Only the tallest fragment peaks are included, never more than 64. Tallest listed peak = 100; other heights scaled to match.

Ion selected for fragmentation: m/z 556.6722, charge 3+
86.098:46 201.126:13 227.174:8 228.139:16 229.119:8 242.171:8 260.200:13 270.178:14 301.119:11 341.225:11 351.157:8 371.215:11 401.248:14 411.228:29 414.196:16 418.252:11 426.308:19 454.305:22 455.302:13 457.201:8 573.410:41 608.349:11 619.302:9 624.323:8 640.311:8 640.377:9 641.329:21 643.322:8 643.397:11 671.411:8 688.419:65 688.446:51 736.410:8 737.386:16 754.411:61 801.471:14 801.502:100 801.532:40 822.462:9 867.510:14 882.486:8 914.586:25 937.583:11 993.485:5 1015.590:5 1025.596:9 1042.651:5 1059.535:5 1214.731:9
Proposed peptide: IGVAIGDQILDLSIIK
Confidence: 99%
Close rivals: none
Modified residues: none; Molecular formula: C76H134N18O23; Theoretical neutral mass: 1666.9869 Da; Precursor error: +4.7 ppm; Share of listed intensity explained: 52%; Source protein: Fumarylacetoacetase (FAH, P16930); Location: 32-47; Species: Homo sapiens; Precursor neutral mass: 1666.995 Da
Ion assignments:
- 260.200: y2 +IK
- 688.419: y6
- 801.502: y7 +L
- 914.586: y8 +I
- 1042.651: y9 +Q
- 270.178: b3 +IGV
- 341.225: b4 +A
- 454.305: b5 +I
- 754.411: b8 +GDQ
- 867.510: b9 +I
- 608.349: b7-H2O
- 736.410: b8-H2O
- 737.386: b8-NH3
- 426.308: a5
- 227.174: IL internal
- 229.119: LD internal
- 414.196: IGDQ internal
- 86.098: imm(L/I)

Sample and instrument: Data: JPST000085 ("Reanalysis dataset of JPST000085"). The analysed material came from Homo sapiens. Deep single-shot proteome profiling of a human induced pluripotent stem cell line using a two-meter monolithic silica C18 capillary column without prefractionation. There are no experimental groups; runs appear to be repeated analyses of three samples. Conditions of this sample: strain: 585A1 induced pluripotent stem cell line; material: cells. Digestion enzyme: trypsin. These spectra were measured on TripleTOF 5600.